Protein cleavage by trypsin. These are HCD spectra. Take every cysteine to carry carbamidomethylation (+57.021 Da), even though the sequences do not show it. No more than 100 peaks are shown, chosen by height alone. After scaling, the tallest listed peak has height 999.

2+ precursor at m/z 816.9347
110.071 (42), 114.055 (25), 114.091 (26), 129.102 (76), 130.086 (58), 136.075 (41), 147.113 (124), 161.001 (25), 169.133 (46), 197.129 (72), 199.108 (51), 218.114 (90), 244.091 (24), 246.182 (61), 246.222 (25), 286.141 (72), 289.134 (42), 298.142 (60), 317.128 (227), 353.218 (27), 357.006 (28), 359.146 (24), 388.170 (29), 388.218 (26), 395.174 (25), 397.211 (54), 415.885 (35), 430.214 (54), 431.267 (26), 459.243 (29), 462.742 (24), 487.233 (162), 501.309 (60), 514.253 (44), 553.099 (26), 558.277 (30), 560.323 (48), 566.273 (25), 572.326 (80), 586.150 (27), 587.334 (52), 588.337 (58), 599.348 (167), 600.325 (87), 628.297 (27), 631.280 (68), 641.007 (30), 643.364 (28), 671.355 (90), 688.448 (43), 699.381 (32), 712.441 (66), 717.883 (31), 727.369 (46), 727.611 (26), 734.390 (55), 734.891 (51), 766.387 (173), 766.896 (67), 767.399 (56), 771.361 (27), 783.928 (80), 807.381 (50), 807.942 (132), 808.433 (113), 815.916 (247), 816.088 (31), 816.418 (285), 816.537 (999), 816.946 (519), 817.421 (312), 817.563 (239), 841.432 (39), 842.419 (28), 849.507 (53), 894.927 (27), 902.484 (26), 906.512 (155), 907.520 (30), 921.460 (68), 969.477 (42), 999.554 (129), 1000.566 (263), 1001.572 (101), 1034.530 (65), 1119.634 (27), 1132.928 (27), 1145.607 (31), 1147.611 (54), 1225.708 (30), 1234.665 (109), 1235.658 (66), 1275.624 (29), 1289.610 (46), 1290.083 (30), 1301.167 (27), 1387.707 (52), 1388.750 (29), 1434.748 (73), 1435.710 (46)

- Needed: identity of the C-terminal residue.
  Lysine (K).

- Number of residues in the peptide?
  17 residues long.

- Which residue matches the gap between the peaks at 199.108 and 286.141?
  The two peaks differ by 87.033; this matches serine (S), residue mass 87.032.

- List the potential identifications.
  (ac)-VGSLDNVGHLPAGGAVK
Certainty: 0.99

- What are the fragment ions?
  110.071: imm(H)
114.091: a1
129.102: y1-H2O
130.086: y1-NH3
147.113: y1
199.108: b2
246.182: y2
286.141: b3
431.267: y5
514.253: b5
560.323: y12^2+
599.348: y7
628.297: b6
712.441: y8
717.883: y15^2+
727.369: b7
766.387: b8-H2O
807.942: precursor-H2O^2+
808.433: precursor-NH3^2+
816.946: precursor^2+
849.507: y9
906.512: y10
907.520: y10 13C
921.460: b9
1034.530: b10
1119.634: y12
1234.665: y13
1235.658: y13 13C
1387.707: b15
1434.748: y15